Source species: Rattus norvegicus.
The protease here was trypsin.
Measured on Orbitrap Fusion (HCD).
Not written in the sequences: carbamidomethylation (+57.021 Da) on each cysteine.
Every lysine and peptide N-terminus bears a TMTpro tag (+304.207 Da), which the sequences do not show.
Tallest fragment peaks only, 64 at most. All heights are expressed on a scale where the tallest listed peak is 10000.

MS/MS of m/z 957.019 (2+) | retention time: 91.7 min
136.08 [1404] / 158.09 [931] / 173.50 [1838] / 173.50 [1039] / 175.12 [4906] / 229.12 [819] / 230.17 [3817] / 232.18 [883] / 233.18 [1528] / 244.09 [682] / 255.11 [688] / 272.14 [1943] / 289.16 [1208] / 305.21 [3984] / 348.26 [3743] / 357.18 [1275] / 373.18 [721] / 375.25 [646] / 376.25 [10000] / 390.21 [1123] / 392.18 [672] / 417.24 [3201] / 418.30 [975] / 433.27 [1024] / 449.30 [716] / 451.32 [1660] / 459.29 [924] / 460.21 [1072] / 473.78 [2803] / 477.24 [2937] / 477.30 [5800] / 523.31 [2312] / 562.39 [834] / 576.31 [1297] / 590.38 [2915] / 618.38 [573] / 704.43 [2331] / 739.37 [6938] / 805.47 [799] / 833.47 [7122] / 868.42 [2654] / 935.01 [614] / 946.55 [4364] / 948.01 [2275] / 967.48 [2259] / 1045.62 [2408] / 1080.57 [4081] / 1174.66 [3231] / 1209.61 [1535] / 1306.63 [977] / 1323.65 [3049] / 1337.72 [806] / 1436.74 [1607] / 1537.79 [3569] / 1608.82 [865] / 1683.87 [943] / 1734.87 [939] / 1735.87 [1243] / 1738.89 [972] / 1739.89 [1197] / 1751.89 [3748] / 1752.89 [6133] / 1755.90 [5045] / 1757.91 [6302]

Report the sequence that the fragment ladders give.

The precursor, m/z 957.019 with charge state 2+, has neutral mass 1912.023 Da.

Beginning at water plus a proton (19.018), read the y ions from the C-terminus:
y1 175.12: +156.10 = R
y2 289.16: +114.04 = N
y3 390.21: +101.05 = T
y4 477.24: +87.03 = S
y5 576.31: +99.07 = V
y6 739.37: +163.06 = Y
y7 868.42: +129.05 = E
y8 967.48: +99.06 = V
y9 1080.57: +113.09 = L/I
y10 1209.61: +129.04 = E
y11 1323.65: +114.04 = N
y12 1436.74: +113.09 = L/I
y13 1537.79: +101.05 = T
What is left from the last y ion to MH+: 375.24 = A with the terminal +304.21

b fragments, read from the N-terminus, starting with one proton (1.007):
b1 376.25: +375.24 = A with the terminal +304.21
b2 477.30: +101.05 = T
b3 590.38: +113.08 = L/I
b4 704.43: +114.05 = N
b5 833.47: +129.04 = E
b6 946.55: +113.08 = L/I
b7 1045.62: +99.07 = V
b8 1174.66: +129.04 = E
b9 1337.72: +163.06 = Y

The peptide ATLNELVEYVSTNR is the match, with a theoretical mass of 1912.023 Da. The mass differences alone cannot distinguish L from I.

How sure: 99%
Peak labels: {"175.12": "y1", "289.16": "y2", "390.21": "y3", "477.24": "y4", "576.31": "y5", "739.37": "y6", "868.42": "y7", "967.48": "y8", "1080.57": "y9", "1209.61": "y10", "1323.65": "y11", "1436.74": "y12", "1537.79": "y13", "376.25": "b1", "477.30": "b2", "590.38": "b3", "704.43": "b4", "833.47": "b5", "946.55": "b6", "1045.62": "b7", "1174.66": "b8", "1337.72": "b9", "158.09": "y1-17", "272.14": "y2-17", "373.18": "y3-17", "460.21": "y4-17", "1306.63": "y11-17", "459.29": "b2-18", "348.26": "a1", "449.30": "a2", "562.39": "a3", "805.47": "a5", "948.01": "precursor-18^2+", "229.12": "internal VE", "244.09": "internal NE", "357.18": "internal LNE", "392.18": "internal VEY", "136.08": "imm. Y", "305.21": "intact tag"}